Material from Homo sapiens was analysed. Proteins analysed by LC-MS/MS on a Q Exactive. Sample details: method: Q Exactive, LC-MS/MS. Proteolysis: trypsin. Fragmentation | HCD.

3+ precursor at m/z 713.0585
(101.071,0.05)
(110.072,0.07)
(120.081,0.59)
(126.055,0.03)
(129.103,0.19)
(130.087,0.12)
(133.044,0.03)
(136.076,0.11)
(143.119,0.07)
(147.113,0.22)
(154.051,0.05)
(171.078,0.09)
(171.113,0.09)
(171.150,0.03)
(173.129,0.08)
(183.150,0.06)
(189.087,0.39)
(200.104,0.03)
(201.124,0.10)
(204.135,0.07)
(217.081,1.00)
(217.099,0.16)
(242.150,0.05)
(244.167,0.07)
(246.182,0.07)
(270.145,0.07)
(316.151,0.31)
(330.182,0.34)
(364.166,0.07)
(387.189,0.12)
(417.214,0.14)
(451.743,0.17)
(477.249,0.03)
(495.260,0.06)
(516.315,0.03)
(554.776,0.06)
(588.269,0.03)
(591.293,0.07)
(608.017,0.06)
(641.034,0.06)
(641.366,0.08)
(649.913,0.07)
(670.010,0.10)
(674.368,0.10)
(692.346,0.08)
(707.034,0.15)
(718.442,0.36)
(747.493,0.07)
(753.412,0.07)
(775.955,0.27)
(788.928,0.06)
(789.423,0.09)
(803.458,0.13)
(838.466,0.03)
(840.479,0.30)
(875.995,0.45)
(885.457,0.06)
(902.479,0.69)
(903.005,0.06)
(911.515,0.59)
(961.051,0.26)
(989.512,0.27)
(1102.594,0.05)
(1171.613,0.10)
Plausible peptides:
1. SEVAAEN(deam)HLRLLSTVAQAVK	0.99
Precursor mass error: -0.1 ppm | Cleavages seen: 12 of 19 | Protein's organism: Homo sapiens | Precursor neutral mass: 2136.154 Da | Residues the ladder does not order: S1-E2, L9-R10, S13-V15, A16-A18
Fragment ions:
- b2, 217.081
- y17++, 911.515
- y16++, 875.995
- a2, 189.087
- y13++, 718.442
- b3, 316.151
- y15++, 840.479
- y14++, 775.955
- y18++, 961.051
- y1, 147.113
- y1-H2O, 129.103
- y8, 803.458
- y1-NH3, 130.087
- b4, 387.189
- internal LS, 201.124
- internal VA, 171.113
- internal LS-CO, 173.129
- y18+++ isotope, 641.366
- internal VA-CO, 143.119
- y2, 246.182
- imm H, 110.072
- y12++, 649.913
- y17-NH3++, 903.005
- y18+++, 641.034
- b10++, 554.776
- imm Q, 101.071
- internal VAA, 242.150
- internal AQ, 200.104
- y5, 516.315